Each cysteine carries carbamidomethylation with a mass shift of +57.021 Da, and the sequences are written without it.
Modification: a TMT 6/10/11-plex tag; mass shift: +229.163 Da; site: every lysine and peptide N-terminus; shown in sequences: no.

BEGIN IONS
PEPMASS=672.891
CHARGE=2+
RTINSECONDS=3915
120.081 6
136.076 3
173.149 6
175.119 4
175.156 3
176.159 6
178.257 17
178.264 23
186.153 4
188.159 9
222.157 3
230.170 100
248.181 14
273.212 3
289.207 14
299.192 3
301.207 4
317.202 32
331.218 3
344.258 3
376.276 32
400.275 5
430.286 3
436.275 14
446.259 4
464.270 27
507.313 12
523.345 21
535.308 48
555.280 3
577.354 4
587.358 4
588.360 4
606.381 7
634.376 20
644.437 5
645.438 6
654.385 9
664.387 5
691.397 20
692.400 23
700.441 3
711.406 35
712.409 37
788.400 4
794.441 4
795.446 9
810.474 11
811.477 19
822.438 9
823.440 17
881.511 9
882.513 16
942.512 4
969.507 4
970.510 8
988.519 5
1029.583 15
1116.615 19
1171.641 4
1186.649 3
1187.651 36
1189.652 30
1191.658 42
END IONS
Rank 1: SFAVGMFK (firm)
Chemical formula: C58[13C]8H103N11[15N]2O14S | Theoretical neutral mass: 1343.7677 Da | Share of listed intensity explained: 50% | Cleavages seen: 7 of 7 | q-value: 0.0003 | From protein: Very long-chain specific acyl-CoA dehydrogenase, mitochondrial (Acadvl, G3GYA2) | Location: 69-76 | Organism: Cricetulus griseus | Neutral mass: 1343.767 Da
Fragment annotation:
* 376.276 = y(1)
* 523.345 = y(2)
* 654.385 = y(3)
* 711.406 = y(4)
* 810.474 = y(5)
* 881.511 = y(6)
* 317.202 = b(1)
* 464.270 = b(2)
* 535.308 = b(3)
* 634.376 = b(4)
* 691.397 = b(5)
* 822.438 = b(6)
* 969.507 = b(7)
* 446.259 = b(2)-H2O
* 289.207 = a(1)
* 436.275 = a(2)
* 507.313 = a(3)
* 606.381 = a(4)
* 794.441 = a(6)
* 120.081 = imm. F
* 230.170 = whole tag

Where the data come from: Source organism: Cricetulus griseus. enzyme=trypsin. Instrument: Orbitrap Fusion Lumos, HCD.